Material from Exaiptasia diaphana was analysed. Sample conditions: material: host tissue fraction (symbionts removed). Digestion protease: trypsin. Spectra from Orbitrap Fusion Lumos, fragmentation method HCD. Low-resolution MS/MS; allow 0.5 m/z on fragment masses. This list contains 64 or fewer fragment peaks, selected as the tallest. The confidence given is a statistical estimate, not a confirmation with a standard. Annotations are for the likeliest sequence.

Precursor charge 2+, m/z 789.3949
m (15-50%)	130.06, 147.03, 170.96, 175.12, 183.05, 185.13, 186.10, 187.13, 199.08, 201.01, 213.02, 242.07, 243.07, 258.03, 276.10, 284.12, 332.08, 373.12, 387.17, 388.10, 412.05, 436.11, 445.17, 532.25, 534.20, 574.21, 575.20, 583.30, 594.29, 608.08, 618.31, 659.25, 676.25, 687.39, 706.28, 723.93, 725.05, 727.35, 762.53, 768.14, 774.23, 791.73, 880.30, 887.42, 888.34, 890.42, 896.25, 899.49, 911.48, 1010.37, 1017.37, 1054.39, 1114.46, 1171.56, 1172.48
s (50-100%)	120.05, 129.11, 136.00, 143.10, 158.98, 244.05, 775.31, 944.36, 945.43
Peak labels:
129.11	y1-H2O
136.00	imm. Y
147.03	y1
158.98	a2
187.13	b2
244.05	b3
388.10	y4
436.11	a5
574.21	y5
687.39	y6
774.23	y7
887.42	y8
944.36	y9
1114.46	y11
1171.56	y12
Best match: DAGYGGLGLSIE[+57.0215]GPSK
Match probability: 50%
Other candidates: something else, probability 50%
Neutral mass: 1576.775 Da